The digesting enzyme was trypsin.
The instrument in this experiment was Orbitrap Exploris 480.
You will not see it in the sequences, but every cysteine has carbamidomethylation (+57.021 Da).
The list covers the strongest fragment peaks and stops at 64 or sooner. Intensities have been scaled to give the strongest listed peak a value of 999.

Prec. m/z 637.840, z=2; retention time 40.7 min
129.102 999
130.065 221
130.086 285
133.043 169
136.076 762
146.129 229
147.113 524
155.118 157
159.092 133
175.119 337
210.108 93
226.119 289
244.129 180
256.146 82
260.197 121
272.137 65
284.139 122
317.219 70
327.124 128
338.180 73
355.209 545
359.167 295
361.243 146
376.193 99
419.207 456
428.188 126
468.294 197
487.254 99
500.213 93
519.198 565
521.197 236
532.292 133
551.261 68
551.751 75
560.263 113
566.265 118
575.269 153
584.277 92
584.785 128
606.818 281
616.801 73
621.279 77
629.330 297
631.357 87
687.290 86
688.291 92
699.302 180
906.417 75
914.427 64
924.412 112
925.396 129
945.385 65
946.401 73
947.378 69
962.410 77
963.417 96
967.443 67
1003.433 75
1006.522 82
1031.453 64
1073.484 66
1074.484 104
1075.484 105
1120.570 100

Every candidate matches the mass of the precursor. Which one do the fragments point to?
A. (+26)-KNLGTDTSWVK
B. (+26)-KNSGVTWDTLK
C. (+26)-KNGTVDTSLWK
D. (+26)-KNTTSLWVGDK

Candidate B: (+26)-KNSGVTWDTLK. b and y ions matched: 4 for A, 6 for B, 4 for C and 4 for D.

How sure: probable, 90%
Matched peaks: 129.102: y1-18; 147.113: y1; 629.330: parent-17(2+); 130.086: y1-17; 155.118: b1; 361.243: y3; 159.092: imm W; 260.197: y2; 1120.570: y10; 1006.522: y9; 338.180: b3-18